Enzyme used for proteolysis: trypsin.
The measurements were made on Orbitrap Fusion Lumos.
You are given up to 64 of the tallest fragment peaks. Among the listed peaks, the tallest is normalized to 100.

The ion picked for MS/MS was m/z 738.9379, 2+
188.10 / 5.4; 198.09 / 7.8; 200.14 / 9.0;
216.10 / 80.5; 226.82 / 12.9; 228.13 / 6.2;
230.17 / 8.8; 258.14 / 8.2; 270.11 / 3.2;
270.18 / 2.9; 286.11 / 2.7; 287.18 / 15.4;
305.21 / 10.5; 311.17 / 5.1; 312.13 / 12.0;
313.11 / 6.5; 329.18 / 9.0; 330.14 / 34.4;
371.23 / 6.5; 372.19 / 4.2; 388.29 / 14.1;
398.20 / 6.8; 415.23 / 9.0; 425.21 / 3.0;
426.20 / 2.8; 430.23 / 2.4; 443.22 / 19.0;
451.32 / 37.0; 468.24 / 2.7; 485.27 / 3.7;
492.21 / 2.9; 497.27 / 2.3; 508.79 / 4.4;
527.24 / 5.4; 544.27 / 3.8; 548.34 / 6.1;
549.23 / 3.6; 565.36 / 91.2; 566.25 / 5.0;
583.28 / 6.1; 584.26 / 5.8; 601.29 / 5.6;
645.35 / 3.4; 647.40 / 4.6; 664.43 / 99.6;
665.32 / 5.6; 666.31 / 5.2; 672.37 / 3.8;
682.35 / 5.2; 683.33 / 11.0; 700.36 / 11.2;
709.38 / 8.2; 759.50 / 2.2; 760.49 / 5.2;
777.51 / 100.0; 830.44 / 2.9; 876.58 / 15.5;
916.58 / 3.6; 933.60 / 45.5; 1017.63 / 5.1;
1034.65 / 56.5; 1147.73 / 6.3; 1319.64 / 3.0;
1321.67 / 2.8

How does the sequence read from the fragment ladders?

From precursor m/z 738.9379 and charge 2+, the neutral mass comes to 1475.861 Da.

y-ion series, C-terminus onward, starting at 19.018 (water plus a proton):
y1 451.32: +432.30 = K(+304.21)
y2 565.36: +114.04 = N
y3 664.43: +99.07 = V
y4 777.51: +113.08 = L/I
y5 876.58: +99.07 = V
y6 933.60: +57.02 = G
y7 1034.65: +101.05 = T
y8 1147.73: +113.08 = L/I
Going from the last y ion to the whole peptide (MH+): 329.14 = a gap, left open

In the b series, reading runs from the N-terminus and begins at a proton (1.007):
b2 216.10: +215.09 = a gap, perhaps N + T, or Q + S
b3 330.14: +114.04 = N
b4 443.22: +113.08 = L/I
b5 544.27: +101.05 = T
b6 601.29: +57.02 = G
b7 700.36: +99.07 = V

The steps fix {215.09}NLTGVLVNK[TMTpro], where a mass stands for residues that they leave open. Leu and Ile weigh the same, so both are written L.

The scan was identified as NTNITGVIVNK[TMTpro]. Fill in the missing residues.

215.09: NT, 215.091 by calculation
Whole peptide: calculated 1475.863 Da, measured 1475.861.

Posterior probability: 99%
Labelled peaks: a2 at 188.10; b2-H2O at 198.09; NI-CO internal at 200.14; b2 at 216.10; NI internal at 228.13; TGV internal at 258.14; GVI internal at 270.18; intact tag at 305.21; TNI-H2O internal at 311.17; b3-H2O at 312.13; b3-NH3 at 313.11; TNI internal at 329.18; b3 at 330.14; ITGV internal at 371.23; a4 at 415.23; b4-H2O at 425.21; b4-NH3 at 426.20; TNIT internal at 430.23; b4 at 443.22; y1 at 451.32; b5-NH3 at 527.24; b5 at 544.27; y2-NH3 at 548.34; y2 at 565.36; b6-H2O at 583.28; b6-NH3 at 584.26; b6 at 601.29; y3-NH3 at 647.40; y3 at 664.43; a7 at 672.37; b7-H2O at 682.35; b7-NH3 at 683.33; b7 at 700.36; y4-H2O at 759.50; y4-NH3 at 760.49; y4 at 777.51; y5 at 876.58; y6-NH3 at 916.58; y6 at 933.60; y7-NH3 at 1017.63; y7 at 1034.65; y8 at 1147.73